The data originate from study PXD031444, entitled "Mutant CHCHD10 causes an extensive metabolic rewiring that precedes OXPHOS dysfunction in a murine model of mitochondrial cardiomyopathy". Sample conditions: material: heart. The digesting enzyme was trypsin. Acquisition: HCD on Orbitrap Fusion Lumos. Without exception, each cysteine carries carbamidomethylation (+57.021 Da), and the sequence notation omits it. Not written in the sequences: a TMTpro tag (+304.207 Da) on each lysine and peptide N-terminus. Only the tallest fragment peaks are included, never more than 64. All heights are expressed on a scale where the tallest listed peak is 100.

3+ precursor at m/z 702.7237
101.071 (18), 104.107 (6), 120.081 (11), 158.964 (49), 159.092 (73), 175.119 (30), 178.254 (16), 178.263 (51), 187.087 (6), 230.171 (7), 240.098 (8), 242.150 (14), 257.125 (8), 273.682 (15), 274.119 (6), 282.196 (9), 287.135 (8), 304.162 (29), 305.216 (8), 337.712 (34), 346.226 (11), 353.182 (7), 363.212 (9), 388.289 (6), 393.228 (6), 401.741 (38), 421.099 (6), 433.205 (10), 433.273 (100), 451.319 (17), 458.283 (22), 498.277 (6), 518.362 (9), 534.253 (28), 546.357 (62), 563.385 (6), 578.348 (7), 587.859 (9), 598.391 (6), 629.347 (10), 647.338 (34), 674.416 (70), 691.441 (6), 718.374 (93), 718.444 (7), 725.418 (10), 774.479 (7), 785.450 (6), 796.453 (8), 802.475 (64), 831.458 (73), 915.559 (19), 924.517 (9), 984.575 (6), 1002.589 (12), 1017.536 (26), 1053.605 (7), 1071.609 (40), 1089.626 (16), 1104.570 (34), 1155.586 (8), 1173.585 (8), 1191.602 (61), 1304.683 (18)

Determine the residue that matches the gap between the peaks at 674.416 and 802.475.
The gap equals 128.059 and corresponds to glutamine (Q), which has a residue mass of 128.059.

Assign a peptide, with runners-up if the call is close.
- QLQQLSSWLALTEER | firm, 99%

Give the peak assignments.
433.273,b1
718.374,y6
831.458,y7
159.092,Imm-W
674.416,b3
802.475,b4
546.357,b2
1191.602,y10
1071.609,b7-H2O
647.338,y5
1104.570,y9
175.119,y1
304.162,y2
534.253,y4
1017.536,y8
915.559,b5
1304.683,y11
101.071,Imm-Q
1089.626,b7
242.150,int. LQ
1002.589,b6
433.205,y3
518.362,a2
1173.585,y10-H2O
305.216,tag ion
257.125,int. QQ
287.135,y2-NH3
774.479,a4
785.450,b4-NH3
274.119,int. SW
984.575,b6-H2O